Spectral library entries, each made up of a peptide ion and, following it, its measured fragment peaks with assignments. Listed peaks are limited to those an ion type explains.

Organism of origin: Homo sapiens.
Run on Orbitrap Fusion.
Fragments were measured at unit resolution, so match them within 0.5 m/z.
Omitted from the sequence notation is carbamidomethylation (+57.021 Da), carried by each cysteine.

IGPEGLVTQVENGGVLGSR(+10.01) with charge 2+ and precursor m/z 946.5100
171.11 9 b2
185.10 17 y1
272.14 9 y2
329.18 13 y3
369.17 18 a4
397.20 14 b4
426.22 20 a5
436.21 13 b5-H2O
442.25 17 y4
454.25 18 b5
539.32 18 a6
541.32 8 y5
549.31 10 b6-H2O
567.28 15 b6
655.45 16 y7
666.37 10 b7
769.42 21 y8
861.69 13 y17++
898.50 34 y9
899.51 13 y9 13C
997.50 32 y10
998.55 20 y10 13C
1125.53 28 y11
1126.54 17 y11 13C
1208.58 8 y12-H2O
1209.66 14 a12 or y12-NH3
1226.64 100 y12
1227.64 60 y12 13C
1325.72 51 y13
1326.70 43 y13 13C
1438.80 11 y14
1439.84 9 y14 13C
1495.72 18 y15
1496.74 17 y15 13C
Confidence in the match: very high, 99%

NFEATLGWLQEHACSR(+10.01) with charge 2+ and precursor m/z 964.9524
159.08 11 immonium W
185.17 22 y1
234.13 41 a2
245.09 12 b2-NH3
262.10 46 b2
272.14 12 y2
373.23 11 b3-H2O
374.14 17 b3-NH3
391.18 38 b3
432.25 18 y3
462.20 14 b4
503.22 17 y4
545.28 16 b5-H2O
627.43 13 y10++
640.31 30 y5
641.38 16 y5 13C
769.44 25 y6
770.42 11 y6 13C
897.42 38 y7
898.40 17 y7 13C
1010.46 51 y8
1011.45 33 y8 13C
1196.59 33 y9
1197.54 22 y9 13C
1253.56 100 y10
1254.58 74 y10 13C
1366.66 30 y11
1467.66 31 y12
1468.66 25 y12 13C
1538.76 21 y13
1539.70 21 y13 13C
Confidence in the match: very high, 99%

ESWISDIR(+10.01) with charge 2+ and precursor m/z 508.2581
102.07 5 a1
159.08 70 immonium W
167.11 3 y1-H2O
185.10 13 y1
189.05 7 a2
199.06 5 b2-H2O
217.06 4 b2
280.17 6 y2-H2O
298.25 100 y2
385.14 8 b3-H2O
413.24 6 y3
482.20 3 y4-H2O
500.31 39 y4
501.29 7 y4 13C
595.25 3 y5-H2O
613.36 33 y5
614.31 7 y5 13C
718.39 3 b6
799.44 13 y6
800.48 5 y6 13C
886.46 3 y7
Confidence in the match: very high, 99%